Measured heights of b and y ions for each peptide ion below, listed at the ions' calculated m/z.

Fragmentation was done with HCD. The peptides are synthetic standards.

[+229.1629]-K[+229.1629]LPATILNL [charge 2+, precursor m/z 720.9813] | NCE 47
(132.102 3) (y1)
(246.145 7) (y2)
(434.805 100) (b4^2)
(485.328 83) (b5^2)
(541.871 8) (b6^2)
(587.428 60) (b1)
(598.413 1) (b7^2)
(700.512 26) (b2)
(797.565 3) (b3)
(868.602 10) (b4)
(969.650 9) (b5)
(1082.734 1) (b6)

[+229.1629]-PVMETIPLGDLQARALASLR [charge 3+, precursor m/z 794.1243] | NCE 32
(175.119 25) (y1)
(426.291 12) (b2)
(446.272 2) (y4)
(493.299 3) (y9^2)
(549.841 100) (y10^2)
(557.332 6) (b3)
(630.393 3) (y6)
(686.374 11) (b4)
(740.933 15) (y14^2)
(787.422 19) (b5)
(797.475 5) (y15^2)
(847.999 14) (y16^2)
(857.532 3) (y8)
(900.506 24) (b6)
(912.521 9) (y17^2)
(968.050 3) (b16^2)
(978.041 10) (y18^2)
(1027.575 5) (y19^2)
(1047.085 9) (b18^2)
(1103.627 11) (b19^2)
(1282.691 13) (b10)

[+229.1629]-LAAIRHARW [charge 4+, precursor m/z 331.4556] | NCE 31
(205.097 5) (y1)
(285.151 6) (y4^2)
(343.254 100) (b1)
(361.198 8) (y2)
(363.201 12) (y5^2)
(377.760 5) (b5^2)
(414.291 42) (b2)
(419.743 36) (y6^2)
(432.235 18) (y3)
(455.262 55) (y7^2)
(485.328 14) (b3)
(490.780 16) (y8^2)
(569.294 25) (y4)

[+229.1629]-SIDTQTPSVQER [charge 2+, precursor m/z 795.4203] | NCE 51
(175.119 65) (y1)
(304.162 8) (y2)
(317.202 71) (b1)
(430.286 23) (b2)
(432.220 6) (y3)
(531.289 4) (y4)
(545.313 100) (b3)
(646.361 21) (b4)
(715.373 10) (y6)
(774.419 19) (b5)
(875.467 4) (b6)
(1045.527 3) (y9)

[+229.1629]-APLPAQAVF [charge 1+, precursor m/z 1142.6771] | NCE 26
(301.207 27) (b1)
(398.260 5) (b2)
(464.250 2) (y4)
(511.344 99) (b3)
(608.397 3) (b4)
(632.340 45) (y6)
(679.434 31) (b5)
(745.424 3) (y7)
(807.493 49) (b6)
(842.477 80) (y8)
(878.530 71) (b7)
(977.598 100) (b8)

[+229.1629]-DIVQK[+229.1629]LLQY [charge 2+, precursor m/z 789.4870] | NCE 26
(310.140 5) (y2)
(345.197 13) (b1)
(423.224 2) (y3)
(458.281 10) (b2)
(521.837 14) (b5^2)
(557.350 10) (b3)
(578.379 30) (b6^2)
(634.921 78) (b7^2)
(685.408 7) (b4)
(698.950 100) (b8^2)
(893.566 5) (y5)
(1021.624 7) (y6)
(1042.666 2) (b5)
(1120.693 6) (y7)
(1233.777 6) (y8)
(1268.834 5) (b7)

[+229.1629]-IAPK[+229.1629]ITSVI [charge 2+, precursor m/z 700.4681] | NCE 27
(231.170 2) (y2)
(343.254 29) (b1)
(414.291 28) (b2)
(434.805 5) (b4^2)
(491.347 15) (b5^2)
(529.345 2) (y8^2)
(541.871 22) (b6^2)
(585.387 35) (b7^2)
(634.921 100) (b8^2)
(986.645 10) (y7)
(1057.682 11) (y8)

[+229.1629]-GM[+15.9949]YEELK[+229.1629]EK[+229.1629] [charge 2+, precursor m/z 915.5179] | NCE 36
(287.192 43) (b1)
(376.276 100) (y1)
(434.227 16) (b2)
(488.334 30) (y4^2)
(505.318 62) (y2)
(552.855 21) (y5^2)
(597.290 5) (b3)
(617.376 15) (y6^2)
(663.362 15) (b7^2)
(698.908 24) (y7^2)
(727.884 13) (b8^2)
(855.376 14) (b5)
(862.576 62) (y3)
(968.460 8) (b6)
(975.660 57) (y4)
(1104.703 47) (y5)
(1233.745 48) (y6)
(1325.718 10) (b7)
(1396.809 35) (y7)

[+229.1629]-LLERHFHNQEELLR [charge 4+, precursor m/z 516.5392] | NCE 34
(175.119 46) (y1)
(288.203 31) (y2)
(343.254 5) (b1)
(371.245 23) (b4^2)
(388.228 16) (b7^3)
(401.287 46) (y3)
(426.242 86) (b8^3)
(439.774 27) (b5^2)
(451.241 2) (y7^2)
(456.338 4) (b2)
(468.928 36) (b9^3)
(511.942 29) (b10^3)
(513.308 70) (b6^2)
(519.770 5) (y8^2)
(530.330 77) (y4)
(554.956 12) (b11^3)
(581.838 100) (b7^2)
(585.381 9) (b3)
(630.346 9) (b13^3)
(638.859 53) (b8^2)
(659.372 65) (y5)
(661.834 3) (y10^2)
(702.889 7) (b9^2)
(741.482 6) (b4)
(767.410 6) (b10^2)
(787.431 21) (y6)
(831.931 8) (b11^2)
(901.474 14) (y7)

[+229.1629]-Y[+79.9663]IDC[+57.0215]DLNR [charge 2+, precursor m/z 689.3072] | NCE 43
(175.119 100) (y1)
(289.162 13) (y2)
(402.246 71) (y3)
(473.200 43) (b1)
(517.273 6) (y4)
(586.284 18) (b2)
(677.304 34) (y5)
(701.311 36) (b3)
(792.331 5) (y6)
(861.342 4) (b4)
(905.415 6) (y7)
(976.368 32) (b5)
(1203.495 5) (b7)

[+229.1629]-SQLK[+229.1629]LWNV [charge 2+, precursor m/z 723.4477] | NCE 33
(232.129 5) (y2)
(317.202 15) (b1)
(418.208 3) (y3)
(445.261 15) (b2)
(458.305 38) (b4^2)
(514.847 64) (b5^2)
(558.345 11) (b3)
(607.887 92) (b6^2)
(664.908 100) (b7^2)
(888.550 10) (y5)
(915.603 5) (b4)
(1001.635 6) (y6)
(1028.687 5) (b5)
(1129.693 7) (y7)
(1214.766 2) (b6)